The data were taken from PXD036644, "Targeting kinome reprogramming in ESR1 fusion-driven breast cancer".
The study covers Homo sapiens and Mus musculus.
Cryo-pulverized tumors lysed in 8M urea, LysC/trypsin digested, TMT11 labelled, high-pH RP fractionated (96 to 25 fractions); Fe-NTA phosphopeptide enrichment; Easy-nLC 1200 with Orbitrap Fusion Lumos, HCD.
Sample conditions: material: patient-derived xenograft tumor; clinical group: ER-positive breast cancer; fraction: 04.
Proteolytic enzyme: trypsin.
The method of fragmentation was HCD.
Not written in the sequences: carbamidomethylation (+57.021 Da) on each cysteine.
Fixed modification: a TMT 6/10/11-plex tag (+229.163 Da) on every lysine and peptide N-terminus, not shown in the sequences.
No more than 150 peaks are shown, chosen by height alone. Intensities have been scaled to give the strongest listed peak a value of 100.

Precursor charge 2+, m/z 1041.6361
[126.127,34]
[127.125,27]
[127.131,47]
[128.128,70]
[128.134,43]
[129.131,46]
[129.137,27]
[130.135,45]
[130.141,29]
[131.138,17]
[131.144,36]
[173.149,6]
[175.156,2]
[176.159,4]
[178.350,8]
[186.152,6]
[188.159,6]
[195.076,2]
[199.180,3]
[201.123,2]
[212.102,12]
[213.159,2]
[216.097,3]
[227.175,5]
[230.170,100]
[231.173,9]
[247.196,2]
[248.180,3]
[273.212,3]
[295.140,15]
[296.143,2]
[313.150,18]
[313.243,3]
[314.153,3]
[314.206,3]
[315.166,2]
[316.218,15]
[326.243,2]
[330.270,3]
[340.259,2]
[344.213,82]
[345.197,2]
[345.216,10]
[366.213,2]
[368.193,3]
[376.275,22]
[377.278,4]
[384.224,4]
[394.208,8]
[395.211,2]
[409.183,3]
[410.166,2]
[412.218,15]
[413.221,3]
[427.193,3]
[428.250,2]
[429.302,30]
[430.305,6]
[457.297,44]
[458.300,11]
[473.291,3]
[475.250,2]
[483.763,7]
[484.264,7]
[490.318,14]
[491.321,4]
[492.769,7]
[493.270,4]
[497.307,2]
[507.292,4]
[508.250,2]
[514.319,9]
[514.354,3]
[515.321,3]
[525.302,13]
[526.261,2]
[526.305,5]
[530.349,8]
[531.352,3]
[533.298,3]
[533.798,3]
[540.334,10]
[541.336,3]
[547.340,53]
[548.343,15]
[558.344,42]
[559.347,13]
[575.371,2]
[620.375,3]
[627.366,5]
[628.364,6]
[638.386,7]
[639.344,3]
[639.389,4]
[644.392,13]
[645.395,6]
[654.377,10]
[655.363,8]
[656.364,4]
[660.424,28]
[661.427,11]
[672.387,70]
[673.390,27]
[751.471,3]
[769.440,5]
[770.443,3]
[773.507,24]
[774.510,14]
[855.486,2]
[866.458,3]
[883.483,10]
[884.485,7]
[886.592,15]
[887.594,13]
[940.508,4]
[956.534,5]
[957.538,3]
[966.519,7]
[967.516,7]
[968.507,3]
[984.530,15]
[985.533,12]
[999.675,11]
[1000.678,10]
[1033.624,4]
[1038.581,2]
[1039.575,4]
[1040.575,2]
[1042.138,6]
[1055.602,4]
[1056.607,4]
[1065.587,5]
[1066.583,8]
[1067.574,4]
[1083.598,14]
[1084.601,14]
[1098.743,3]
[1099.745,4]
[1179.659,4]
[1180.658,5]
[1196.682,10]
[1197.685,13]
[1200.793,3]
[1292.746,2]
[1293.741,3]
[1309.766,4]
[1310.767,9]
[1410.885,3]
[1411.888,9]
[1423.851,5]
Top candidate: NLTNPNTVIILIGNK
Reliability: near certain, 99%
Monoisotopic mass: 2081.2614 Da; Intensity explained: 87%; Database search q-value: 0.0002; Neutral mass: 2081.258 Da
Peak identities: 126.13: reporter ion, 127.13: reporter ion, 127.13: reporter ion, 128.13: reporter ion, 128.13: reporter ion, 129.13: reporter ion, 129.14: reporter ion, 130.14: reporter ion, 130.14: reporter ion, 131.14: reporter ion, 131.14: reporter ion, 199.18: internal II-CO, 201.12: internal TV, 212.10: internal NP, 213.16: internal VI, 216.10: internal TN, 227.18: internal II, 230.17: whole tag, 231.17: whole tag isotope, 295.14: internal TNP-H2O, 296.14: internal TNP-H2O isotope, 313.15: internal TNP, 314.15: internal TNP isotope, 314.21: internal TVI, 315.17: internal NTV, 316.22: a1, 326.24: internal VII, 340.26: internal IIL, 344.21: b1, 345.22: b1 isotope, 376.28: y1, 377.28: y1 isotope, 412.22: internal PNTV, 413.22: internal PNTV isotope, 427.19: internal TNPN, 428.25: internal NTVI, 429.30: a2, 430.31: a2 isotope, 457.30: b2, 458.30: b2 isotope, 473.29: y2-NH3, 490.32: y2, 491.32: y2 isotope, 525.30: internal PNTVI, 526.31: internal PNTVI isotope, 530.35: a3, 531.35: a3 isotope, 540.33: b3-H2O, 541.34: b3-H2O isotope, 547.34: y3, 548.34: y3 isotope, 558.34: b3, 559.35: b3 isotope, 638.39: internal PNTVII, 639.39: internal PNTVII isotope, 644.39: a4, 645.40: a4 isotope, 654.38: b4-H2O, 655.36: b4-NH3, 656.36: b4-NH3 isotope, 660.42: y4, 661.43: y4 isotope, 672.39: b4, 673.39: b4 isotope, 769.44: b5, 770.44: b5 isotope, 773.51: y5, 774.51: y5 isotope, 855.49: a6, 866.46: b6-NH3, 883.48: b6, 884.49: b6 isotope, 886.59: y6, 887.59: y6 isotope, 956.53: a7, 957.54: a7 isotope, 966.52: b7-H2O, 967.52: b7-H2O isotope, 984.53: b7, 985.53: b7 isotope, 999.68: y7, 1000.68: y7 isotope, 1055.60: a8, 1056.61: a8 isotope, 1065.59: b8-H2O, 1083.60: b8, 1084.60: b8 isotope, 1098.74: y8, 1179.66: b9-NH3, 1180.66: b9-NH3 isotope, 1196.68: b9, 1197.69: b9 isotope, 1292.75: b10-NH3, 1293.74: b10-NH3 isotope, 1309.77: b10, 1410.89: y11